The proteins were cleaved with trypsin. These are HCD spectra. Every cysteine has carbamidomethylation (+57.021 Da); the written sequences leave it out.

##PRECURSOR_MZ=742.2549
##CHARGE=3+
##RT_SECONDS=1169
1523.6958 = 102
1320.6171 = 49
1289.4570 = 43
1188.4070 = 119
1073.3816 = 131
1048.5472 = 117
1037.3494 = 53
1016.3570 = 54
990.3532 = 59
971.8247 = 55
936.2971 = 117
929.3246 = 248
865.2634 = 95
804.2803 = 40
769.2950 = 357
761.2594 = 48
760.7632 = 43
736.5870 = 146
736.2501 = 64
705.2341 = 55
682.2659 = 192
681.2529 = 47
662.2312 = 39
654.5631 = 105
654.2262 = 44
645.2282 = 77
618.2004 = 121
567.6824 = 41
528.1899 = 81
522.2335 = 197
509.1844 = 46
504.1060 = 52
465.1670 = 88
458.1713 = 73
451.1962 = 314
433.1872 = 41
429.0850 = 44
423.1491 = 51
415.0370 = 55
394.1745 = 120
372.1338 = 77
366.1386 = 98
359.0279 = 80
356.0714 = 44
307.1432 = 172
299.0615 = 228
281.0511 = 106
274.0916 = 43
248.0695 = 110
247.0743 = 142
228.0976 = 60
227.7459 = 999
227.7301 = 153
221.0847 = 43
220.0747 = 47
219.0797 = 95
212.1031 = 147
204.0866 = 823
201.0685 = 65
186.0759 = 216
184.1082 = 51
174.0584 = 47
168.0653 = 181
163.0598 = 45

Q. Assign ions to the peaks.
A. y2 +CK 307.1432, y3 +S 394.1745, y4 +G 451.1962, y5 +A 522.2335, y6 +C 682.2659, y7 +S 769.2950, y8 +C 929.3246, y8++ 465.1670, y9 +S 1016.3570, y10 +G 1073.3816, y11 +D 1188.4070, y12 +T 1289.4570, y12++ 645.2282, y14++ +CA 760.7632, y15++ +S 804.2803, b2 +MD 247.0743, b4 +PN 458.1713, b5 +C 618.2004, b6 +S 705.2341, b7 +C 865.2634, b8 +A 936.2971, b9 +T 1037.3494, y4-H2O 433.1872, y10-H2O++ 528.1899, a2 219.0797, prec-H2O+++ 736.2501, PN-CO internal 184.1082, PN internal 212.1031, CS-CO internal 220.0747, CS internal 248.0695, PNC internal 372.1338, prec-H2O+++ 13C 736.5870, y14++ 13C 761.2594

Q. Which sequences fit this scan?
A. MDPNCSCATDGSCSCAGSCK (prob. 99%)

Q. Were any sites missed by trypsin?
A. None were missed.

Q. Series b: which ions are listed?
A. b2, b4, b5, b6, b7, b8 and b9.